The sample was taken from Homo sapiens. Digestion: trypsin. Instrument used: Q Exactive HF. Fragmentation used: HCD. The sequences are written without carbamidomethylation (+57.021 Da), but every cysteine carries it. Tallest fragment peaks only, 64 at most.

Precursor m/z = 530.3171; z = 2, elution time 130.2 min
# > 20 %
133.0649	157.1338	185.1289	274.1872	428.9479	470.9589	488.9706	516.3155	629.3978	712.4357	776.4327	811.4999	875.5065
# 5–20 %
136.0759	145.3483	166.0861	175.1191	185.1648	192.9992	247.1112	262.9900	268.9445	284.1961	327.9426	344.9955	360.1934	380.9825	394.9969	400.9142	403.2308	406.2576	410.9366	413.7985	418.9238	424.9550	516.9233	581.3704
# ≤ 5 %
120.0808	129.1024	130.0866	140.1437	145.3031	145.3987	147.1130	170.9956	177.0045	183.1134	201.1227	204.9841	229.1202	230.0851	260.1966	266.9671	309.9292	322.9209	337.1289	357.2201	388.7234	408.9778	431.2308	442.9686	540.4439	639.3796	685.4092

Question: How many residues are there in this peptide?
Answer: 9 residues long.

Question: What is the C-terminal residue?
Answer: The residue is arginine (R).

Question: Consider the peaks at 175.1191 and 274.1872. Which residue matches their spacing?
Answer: The spacing comes out at 99.0681. That corresponds to valine (V), residue mass 99.0684.

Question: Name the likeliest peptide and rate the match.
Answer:
1. ALVM(+15.99)LLEVR (0.99)

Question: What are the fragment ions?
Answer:
157.1338  a2
175.1191  y1
185.1289  b2
274.1872  y2
284.1961  b3
360.1934  LVM(+15.99) internal
388.7234  y6^2
403.2308  y3
431.2308  b4
516.3155  y4
629.3978  y5
712.4357  y6-64
776.4327  y6
811.4999  y7-64
875.5065  y7

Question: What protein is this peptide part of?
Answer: Transportin-1 (TNPO1, Q92973), residues 246 to 254; it is shared, with other genes numbering 1.

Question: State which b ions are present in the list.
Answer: b2, b3 and b4.